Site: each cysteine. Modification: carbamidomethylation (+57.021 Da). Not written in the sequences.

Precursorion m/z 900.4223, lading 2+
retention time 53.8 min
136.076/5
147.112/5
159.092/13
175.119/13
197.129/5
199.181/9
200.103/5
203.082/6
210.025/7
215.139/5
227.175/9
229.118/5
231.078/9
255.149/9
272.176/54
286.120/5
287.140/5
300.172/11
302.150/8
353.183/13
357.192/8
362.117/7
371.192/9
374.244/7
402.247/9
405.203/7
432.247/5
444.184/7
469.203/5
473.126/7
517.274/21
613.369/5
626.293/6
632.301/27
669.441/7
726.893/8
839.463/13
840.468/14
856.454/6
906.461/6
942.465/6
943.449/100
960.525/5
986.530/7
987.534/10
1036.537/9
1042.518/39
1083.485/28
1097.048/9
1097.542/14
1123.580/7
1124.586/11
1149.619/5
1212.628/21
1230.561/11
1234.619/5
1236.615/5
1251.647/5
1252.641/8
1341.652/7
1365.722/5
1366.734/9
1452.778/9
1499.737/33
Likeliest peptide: ELQAQFPLDWQGGSSH (probable)
Molecular formula: C80H114N22O26 | Monoisotopic mass: 1798.8275 Da | Mass error: +1.4 ppm | Matched intensity: 17% | Protein: Slr0589 protein (slr0589, P74727) | Species: Synechocystis sp. | Stretches of unproven order: E1-Q3, A4-Q5, P7-D9, W10-Q11, G12-H16
Marked peaks: [(159.092, "Imm-W"), (215.139, "a2"), (353.183, "b3-H2O"), (371.192, "b3"), (444.184, "y5"), (1042.518, "b9"), (1083.485, "y10"), (1230.561, "y11")]

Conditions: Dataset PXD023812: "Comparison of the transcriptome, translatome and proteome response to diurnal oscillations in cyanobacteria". The sample was obtained from Synechocystis sp. PCC 6803 substr. GT-I. Cleavage enzyme: trypsin. Fragmentation by HCD; spectra measured on Q Exactive HF.